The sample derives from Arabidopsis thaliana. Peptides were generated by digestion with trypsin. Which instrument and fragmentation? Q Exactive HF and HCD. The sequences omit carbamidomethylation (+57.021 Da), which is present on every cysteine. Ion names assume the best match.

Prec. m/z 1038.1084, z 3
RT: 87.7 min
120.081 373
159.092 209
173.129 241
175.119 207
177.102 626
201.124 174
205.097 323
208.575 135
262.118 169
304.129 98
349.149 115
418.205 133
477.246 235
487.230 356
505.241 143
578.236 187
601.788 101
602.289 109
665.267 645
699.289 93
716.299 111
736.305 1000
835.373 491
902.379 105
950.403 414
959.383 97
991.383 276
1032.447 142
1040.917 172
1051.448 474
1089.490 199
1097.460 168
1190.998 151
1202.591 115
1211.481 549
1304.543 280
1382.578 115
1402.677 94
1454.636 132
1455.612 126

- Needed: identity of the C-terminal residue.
  Arginine, symbol R.

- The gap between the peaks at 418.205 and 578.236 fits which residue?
  Subtraction gives 160.031, which matches the residue mass of cysteine (C) with carbamidomethylation (160.031).

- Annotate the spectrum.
  y1 +R = 175.119; y3 +NE = 418.205; y4 +C = 578.236; y5 +S = 665.267; y6 +A = 736.305; y7 +V = 835.373; y8 +D = 950.403; y9 +T = 1051.448; y10 +C = 1211.481; y11²⁺ +W = 699.289; y17²⁺ = 991.383; y18²⁺ +V = 1040.917; y19²⁺ +I = 1097.460; y22²⁺ +NNW = 1304.543; y24²⁺ +GV = 1382.578; b2 +GF = 205.097; b3 +G = 262.118; b4 +S = 349.149; b6 +GV = 505.241; y17-CH4SO²⁺ = 959.383; b6-H2O = 487.230; b8-NH3 = 716.299; b9-NH3 = 902.379; a2 = 177.102; a6 = 477.246; immonium F = 120.081; immonium W = 159.092

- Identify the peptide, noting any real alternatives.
  GFGSGVNNWIVHM(+15.99)EGGGWCTDVASCNER, probability 99%